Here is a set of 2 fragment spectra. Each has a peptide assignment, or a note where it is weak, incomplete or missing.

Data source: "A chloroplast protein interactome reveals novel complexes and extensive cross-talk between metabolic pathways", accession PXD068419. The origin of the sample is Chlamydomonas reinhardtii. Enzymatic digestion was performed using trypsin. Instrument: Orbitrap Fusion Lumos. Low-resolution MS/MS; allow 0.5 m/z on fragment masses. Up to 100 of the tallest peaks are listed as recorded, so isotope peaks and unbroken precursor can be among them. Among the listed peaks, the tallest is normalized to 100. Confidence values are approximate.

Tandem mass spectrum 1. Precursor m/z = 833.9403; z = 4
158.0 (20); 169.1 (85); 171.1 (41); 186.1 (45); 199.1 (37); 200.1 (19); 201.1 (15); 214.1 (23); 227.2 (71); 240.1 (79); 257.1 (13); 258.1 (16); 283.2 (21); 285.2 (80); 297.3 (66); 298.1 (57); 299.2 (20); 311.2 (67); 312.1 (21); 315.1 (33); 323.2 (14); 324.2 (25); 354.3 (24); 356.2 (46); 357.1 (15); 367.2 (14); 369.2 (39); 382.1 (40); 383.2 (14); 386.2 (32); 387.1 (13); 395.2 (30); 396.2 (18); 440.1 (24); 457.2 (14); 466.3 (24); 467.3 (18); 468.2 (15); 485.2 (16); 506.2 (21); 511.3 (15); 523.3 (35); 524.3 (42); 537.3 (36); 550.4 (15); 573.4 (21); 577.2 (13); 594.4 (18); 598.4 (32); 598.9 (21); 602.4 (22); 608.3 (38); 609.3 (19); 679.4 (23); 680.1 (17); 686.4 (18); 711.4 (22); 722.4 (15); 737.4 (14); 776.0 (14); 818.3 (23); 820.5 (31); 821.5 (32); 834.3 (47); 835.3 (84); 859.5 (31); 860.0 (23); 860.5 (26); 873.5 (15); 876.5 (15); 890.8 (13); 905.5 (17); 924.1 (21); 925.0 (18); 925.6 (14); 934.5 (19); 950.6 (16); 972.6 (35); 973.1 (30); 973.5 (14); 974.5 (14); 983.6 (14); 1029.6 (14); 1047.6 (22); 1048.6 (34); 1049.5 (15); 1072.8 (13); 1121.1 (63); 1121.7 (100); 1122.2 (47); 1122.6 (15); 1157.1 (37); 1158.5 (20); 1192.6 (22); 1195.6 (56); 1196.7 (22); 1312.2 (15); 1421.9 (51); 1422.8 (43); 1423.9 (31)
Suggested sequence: AVNAEPEPAAAAPAEPEPAKPEPPKAAEKVVEK
How sure: 99%
Runners-up: none in contention
Precursor mass error: +0.6 ppm
Assignments:
285.2,b3
1121.1,y21^2
1195.6,y11
1421.9,y13
356.2,b4
1422.8,y13 13C
171.1,b2
972.6,y18^2
598.4,y11^2
859.5,y16^2
602.4,y5
1196.7,y11 13C
711.4,b7
924.1,y17^2
950.6,b10 or y28^3
485.2,b5
357.1,b4 13C
873.5,y8
457.2,a5 or y4-NH3
1072.8,y20^2

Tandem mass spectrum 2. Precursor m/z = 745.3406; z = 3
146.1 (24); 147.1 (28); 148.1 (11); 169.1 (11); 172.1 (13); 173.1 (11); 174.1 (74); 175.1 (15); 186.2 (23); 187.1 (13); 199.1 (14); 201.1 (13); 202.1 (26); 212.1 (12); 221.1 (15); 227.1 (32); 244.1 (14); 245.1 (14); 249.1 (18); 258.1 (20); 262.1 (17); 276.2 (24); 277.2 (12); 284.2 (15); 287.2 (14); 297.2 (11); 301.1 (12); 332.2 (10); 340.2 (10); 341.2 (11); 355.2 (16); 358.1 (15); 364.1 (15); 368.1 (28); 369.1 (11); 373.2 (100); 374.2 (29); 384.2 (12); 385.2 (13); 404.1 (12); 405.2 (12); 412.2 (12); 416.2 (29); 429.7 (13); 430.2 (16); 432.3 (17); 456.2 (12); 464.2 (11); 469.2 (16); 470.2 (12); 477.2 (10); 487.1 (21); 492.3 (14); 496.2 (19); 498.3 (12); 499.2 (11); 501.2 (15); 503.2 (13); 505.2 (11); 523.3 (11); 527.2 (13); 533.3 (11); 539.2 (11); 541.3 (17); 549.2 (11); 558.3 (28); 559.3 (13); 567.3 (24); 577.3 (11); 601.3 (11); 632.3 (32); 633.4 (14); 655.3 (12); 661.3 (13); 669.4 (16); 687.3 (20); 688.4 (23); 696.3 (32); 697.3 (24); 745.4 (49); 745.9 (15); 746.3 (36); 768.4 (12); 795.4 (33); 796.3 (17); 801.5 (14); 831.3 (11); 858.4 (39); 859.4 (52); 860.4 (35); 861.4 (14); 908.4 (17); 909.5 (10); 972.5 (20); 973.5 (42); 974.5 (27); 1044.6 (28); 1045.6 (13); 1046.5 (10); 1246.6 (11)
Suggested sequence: EMLQAERAAGGGGFGGGGGGGGGGGGR
How sure: 25%
Runners-up: GSAAADWTGWDARSGYGPSGHK (5%)
Different peptides fit this precursor.
Assignments (top candidate):
373.2,y11^2
174.1,y4^2
859.4,y13 or b20^2
973.5,b24^2
858.4,b7
688.4,y10
972.5,a9
175.1,y1
385.2,y5-H2O
429.7,b7^2
831.3,y22^2 or b19^2